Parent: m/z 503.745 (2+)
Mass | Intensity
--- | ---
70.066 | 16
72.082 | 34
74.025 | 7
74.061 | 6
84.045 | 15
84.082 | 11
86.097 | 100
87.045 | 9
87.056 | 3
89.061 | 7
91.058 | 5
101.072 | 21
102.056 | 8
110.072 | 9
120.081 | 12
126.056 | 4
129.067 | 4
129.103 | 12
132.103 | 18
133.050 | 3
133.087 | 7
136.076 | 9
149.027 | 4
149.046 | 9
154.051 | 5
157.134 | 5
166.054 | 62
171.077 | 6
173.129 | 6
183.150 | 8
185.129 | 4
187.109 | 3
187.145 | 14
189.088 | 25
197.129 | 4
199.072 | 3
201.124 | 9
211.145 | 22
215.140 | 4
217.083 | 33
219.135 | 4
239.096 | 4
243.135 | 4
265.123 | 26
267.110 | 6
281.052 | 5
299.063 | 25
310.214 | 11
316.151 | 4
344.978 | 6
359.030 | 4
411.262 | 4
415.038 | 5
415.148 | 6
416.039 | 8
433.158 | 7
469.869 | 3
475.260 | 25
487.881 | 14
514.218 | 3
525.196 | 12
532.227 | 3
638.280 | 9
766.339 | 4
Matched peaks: Imm-L/I = 86.10; y1 = 166.05; Imm-V = 72.08; b2 = 217.08; y2 = 265.12; y4 = 475.26; a2 = 189.09; int(PL) = 211.15; Imm-P = 70.07; Imm-E-H2O = 84.05; int(VPL) = 310.21; y2-CH4SO = 201.12; Imm-E = 102.06; int(PL-CO) = 183.15; b4 = 433.16; Imm-T = 74.06; b4-H2O = 415.15; int(VP) = 197.13; int(TDV) = 316.15; y4-CH4SO = 411.26; b5 = 532.23; b5-H2O = 514.22; b2-H2O = 199.07
Assignment: SETDVPLVM[+15.9949]
Confidence: 99%
Lower-ranked matches: n/a
Modified residues: oxidation on M9; Formula: C42H71N9O17S; Calculated monoisotopic mass: 1005.4689 Da; Bonds covered: 5 of 8; From protein: Centrosomal protein of 295 kDa (CEP295, Q9C0D2); Position in protein: 368-376; Organism: Homo sapiens; Precursor neutral mass: 1005.475 Da; Residues whose order the peaks leave open: S1-E2, T3-D4, P6-L7

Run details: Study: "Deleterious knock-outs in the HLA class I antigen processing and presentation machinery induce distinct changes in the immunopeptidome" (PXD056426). Organism of origin: Homo sapiens. Recorded for this sample: strain: HAP1; material: cultured cells; extract: HLA class I immunopeptides (W6/32 immunoprecipitation). The spectra come from peptides that were not subjected to protease digestion. Instrument and fragmentation method: Q Exactive HF, HCD.